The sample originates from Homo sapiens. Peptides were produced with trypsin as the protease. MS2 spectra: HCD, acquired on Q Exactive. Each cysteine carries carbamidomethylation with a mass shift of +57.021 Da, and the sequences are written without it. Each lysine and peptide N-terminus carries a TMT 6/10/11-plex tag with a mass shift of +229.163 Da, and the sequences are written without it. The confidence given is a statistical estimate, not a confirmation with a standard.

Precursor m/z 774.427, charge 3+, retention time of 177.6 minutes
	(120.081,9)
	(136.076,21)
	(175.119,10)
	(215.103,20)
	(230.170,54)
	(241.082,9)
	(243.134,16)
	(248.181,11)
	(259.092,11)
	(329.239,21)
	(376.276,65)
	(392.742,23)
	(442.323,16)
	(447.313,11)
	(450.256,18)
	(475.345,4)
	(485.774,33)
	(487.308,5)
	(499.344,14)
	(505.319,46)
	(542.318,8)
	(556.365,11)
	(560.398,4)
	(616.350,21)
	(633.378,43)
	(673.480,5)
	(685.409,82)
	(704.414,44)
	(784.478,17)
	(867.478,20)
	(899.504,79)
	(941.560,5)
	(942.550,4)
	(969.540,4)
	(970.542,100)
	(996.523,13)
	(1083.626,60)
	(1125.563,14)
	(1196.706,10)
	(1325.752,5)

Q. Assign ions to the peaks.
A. 376.276: y1 +K, 505.319: y2 +E, 633.378: y3 +Q, 704.414: y4 +A, 867.478: y5 +Y, 996.523: y6 +E, 1125.563: y7 +E, 329.239: b1 +V, 442.323: b2 +L, 499.344: b3 +G, 556.365: b4 +G, 685.409: b5 +E, 784.478: b6 +V, 899.504: b7 +D, 970.542: b8 +A, 1083.626: b9 +L, 1196.706: b10 +L, 1325.752: b11 +E, 487.308: y2-H2O, 616.350: y3-NH3, 942.550: a8, 215.103: VD internal, 241.082: EE-H2O internal, 243.134: LE internal, 259.092: EE internal, 136.076: Imm-Y, 230.170: whole tag

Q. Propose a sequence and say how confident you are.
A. VLGGEVDALLEEYAQEK, probability 99%

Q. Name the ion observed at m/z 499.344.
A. At m/z 499.344 the ion is b3, which denotes the first 3 residues (VLG), charge 1+.

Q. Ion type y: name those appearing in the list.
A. y1, y2, y3, y4, y5, y6 and y7.

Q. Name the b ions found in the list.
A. b1, b2, b3, b4, b5, b6, b7, b8, b9, b10 and b11.